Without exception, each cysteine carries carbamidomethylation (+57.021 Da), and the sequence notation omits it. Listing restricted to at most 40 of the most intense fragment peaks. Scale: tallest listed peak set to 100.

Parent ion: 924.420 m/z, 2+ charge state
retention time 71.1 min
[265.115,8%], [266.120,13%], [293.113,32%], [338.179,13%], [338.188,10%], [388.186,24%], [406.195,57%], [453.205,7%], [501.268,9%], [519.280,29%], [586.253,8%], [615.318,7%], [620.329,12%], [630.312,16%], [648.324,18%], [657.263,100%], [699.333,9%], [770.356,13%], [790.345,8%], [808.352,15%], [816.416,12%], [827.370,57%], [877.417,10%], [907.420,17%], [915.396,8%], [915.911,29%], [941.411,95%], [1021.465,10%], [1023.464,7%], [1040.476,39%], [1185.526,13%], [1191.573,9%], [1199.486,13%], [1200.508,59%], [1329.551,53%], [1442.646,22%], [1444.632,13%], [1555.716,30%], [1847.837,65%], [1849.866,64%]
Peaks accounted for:
m/z 338.179: y2
m/z 453.205: y3
m/z 657.263: y5
m/z 770.356: y6
m/z 827.370: y7
m/z 941.411: y8
m/z 1040.476: y9
m/z 1200.508: y10
m/z 1329.551: y11
m/z 1442.646: y12
m/z 1555.716: y13
m/z 293.113: b2
m/z 406.195: b3
m/z 519.280: b4
m/z 648.324: b5
m/z 808.352: b6
m/z 907.420: b7
m/z 1021.465: b8
m/z 1191.573: b10
m/z 877.417: y8-64
m/z 1023.464: y9-17
m/z 388.186: b3-18
m/z 501.268: b4-18
m/z 630.312: b5-18
m/z 790.345: b6-18
m/z 265.115: a2
m/z 620.329: a5
m/z 915.911: p-17^2+
m/z 1847.837: p
Hits:
  EYLLECVNGIGM[Oxidation]DYR (confidence 0.99)
Calculated mass: 1846.8230 Da | Backbone bonds with an ion: 11 of 14 | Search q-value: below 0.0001 | Order not fixed by the main ion series: E1-Y2, G11-M12, Y14-R15

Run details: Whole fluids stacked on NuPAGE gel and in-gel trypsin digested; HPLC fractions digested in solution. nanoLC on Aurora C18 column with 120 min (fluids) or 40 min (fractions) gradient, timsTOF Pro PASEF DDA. The protein sample was treated with trypsin for digestion. Acquisition instrument: timsTOF Pro.